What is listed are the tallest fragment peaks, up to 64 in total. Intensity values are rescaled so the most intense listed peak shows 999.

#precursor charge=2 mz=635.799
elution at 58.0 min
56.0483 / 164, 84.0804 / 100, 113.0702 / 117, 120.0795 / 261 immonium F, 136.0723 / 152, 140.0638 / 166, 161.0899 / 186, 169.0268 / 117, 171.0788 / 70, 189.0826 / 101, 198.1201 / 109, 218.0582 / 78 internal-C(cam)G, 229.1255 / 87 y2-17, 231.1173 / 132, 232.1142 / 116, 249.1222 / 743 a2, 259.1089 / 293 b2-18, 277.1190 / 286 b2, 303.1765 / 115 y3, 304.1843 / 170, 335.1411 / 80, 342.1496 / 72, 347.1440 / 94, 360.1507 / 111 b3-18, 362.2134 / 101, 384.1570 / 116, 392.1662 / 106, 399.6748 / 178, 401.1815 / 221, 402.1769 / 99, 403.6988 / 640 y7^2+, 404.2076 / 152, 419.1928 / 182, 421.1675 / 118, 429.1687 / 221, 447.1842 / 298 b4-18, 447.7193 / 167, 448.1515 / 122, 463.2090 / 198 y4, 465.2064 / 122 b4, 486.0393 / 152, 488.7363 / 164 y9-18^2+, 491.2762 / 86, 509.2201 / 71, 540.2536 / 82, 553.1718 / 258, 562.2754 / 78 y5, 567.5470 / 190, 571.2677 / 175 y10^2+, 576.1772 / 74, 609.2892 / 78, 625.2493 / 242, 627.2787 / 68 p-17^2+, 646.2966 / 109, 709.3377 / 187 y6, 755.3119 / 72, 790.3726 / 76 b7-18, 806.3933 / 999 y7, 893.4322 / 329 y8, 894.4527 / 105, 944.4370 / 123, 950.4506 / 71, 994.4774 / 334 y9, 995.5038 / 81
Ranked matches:
  EFTSPFVC(cam)GAR	99%
Matched intensity: 51%
Protein match: Pyridoxal 5'-phosphate synthase subunit PdxS (snz1, I3R722)
Observed mass: 1269.583 Da
Residues whose order the peaks leave open: G9-R11

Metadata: Sampled organism(s): Haloferax mediterranei ATCC 33500. The sample: strain: R-4 (ATCC 33500); material: membrane fraction (detergent micelles); genotype: wild type; treatment: anaerobic with 50 mM nitrate (denitrifying); time: 6 days anaerobic incubation; medium: 20% salt water with 0.5% yeast extract; extract: Triton X-100 solubilised membrane proteins; method: reversed-phase peptide LC, positive ESI QTOF, Auto MS/MS. The digest was prepared with trypsin. Precursor fragmentation: CID.